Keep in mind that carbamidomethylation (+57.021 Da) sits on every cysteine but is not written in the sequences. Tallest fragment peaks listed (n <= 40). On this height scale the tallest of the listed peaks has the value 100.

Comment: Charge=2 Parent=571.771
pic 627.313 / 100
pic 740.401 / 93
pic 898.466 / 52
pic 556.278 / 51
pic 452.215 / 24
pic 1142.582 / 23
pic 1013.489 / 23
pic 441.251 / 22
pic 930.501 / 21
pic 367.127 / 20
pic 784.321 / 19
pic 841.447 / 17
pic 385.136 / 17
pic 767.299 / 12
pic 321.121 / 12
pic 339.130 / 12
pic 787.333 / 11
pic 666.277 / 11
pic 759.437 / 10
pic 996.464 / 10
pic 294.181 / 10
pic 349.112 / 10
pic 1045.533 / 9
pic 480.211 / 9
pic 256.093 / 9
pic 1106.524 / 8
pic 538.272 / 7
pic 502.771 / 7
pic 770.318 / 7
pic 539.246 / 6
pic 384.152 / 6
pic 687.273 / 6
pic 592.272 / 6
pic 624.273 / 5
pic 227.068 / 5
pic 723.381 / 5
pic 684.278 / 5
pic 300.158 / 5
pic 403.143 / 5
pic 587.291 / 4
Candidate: EDGTLADFFK (almost certain)
Modifications: none | Elemental formula: C52H75N11O18 | Explained intensity: 62% | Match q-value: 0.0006 | Neutral mass: 1141.527 Da
Assignments: 227.068 is b2-18; 294.181 is y2; 385.136 is b4-18; 403.143 is b4; 441.251 is y3; 538.272 is y4-18; 539.246 is y4-17; 556.278 is y4; 627.313 is y5; 684.278 is b7-18; 723.381 is y6-17; 740.401 is y6; 841.447 is y7; 898.466 is y8; 996.464 is y9-17; 1013.489 is y9

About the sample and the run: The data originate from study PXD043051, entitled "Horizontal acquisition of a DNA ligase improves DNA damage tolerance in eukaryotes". Organism(s): Adineta vaga. Recorded for this sample: material: whole animal soluble protein extract. Digestion was done with trypsin. The spectra were recorded on timsTOF Pro.